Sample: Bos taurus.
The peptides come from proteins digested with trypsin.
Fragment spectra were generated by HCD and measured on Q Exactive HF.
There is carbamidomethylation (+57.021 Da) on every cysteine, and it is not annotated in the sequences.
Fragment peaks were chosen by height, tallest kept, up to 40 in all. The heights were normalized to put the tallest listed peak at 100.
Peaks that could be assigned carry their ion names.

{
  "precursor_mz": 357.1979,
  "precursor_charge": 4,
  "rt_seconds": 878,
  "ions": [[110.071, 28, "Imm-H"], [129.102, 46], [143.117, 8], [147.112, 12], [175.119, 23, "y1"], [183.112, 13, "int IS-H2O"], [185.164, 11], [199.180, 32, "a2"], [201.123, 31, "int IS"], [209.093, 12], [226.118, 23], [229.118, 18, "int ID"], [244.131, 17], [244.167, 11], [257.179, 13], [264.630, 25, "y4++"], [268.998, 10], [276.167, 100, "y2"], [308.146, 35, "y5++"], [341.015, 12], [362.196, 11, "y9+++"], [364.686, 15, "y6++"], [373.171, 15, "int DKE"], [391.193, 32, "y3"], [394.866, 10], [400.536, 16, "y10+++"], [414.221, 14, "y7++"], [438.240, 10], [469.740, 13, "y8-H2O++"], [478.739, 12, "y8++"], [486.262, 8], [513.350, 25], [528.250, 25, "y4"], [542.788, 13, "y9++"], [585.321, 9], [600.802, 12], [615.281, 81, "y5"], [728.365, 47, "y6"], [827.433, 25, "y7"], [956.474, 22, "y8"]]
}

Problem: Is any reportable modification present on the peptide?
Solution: No, nothing to report.

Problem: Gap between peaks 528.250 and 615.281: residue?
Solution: The spacing of 87.031 matches serine (S), whose residue mass is 87.032.

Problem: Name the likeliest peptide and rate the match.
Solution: LIDKEVISHDTR
Match confidence: confident
Not ruled out: n/a

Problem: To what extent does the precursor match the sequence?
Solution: Theoretical m/z 357.1979; mass error +0.1 ppm.

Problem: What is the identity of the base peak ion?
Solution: The annotation at m/z 276.167 is y2, which stands for the last 2 residues (TR), charge 1+.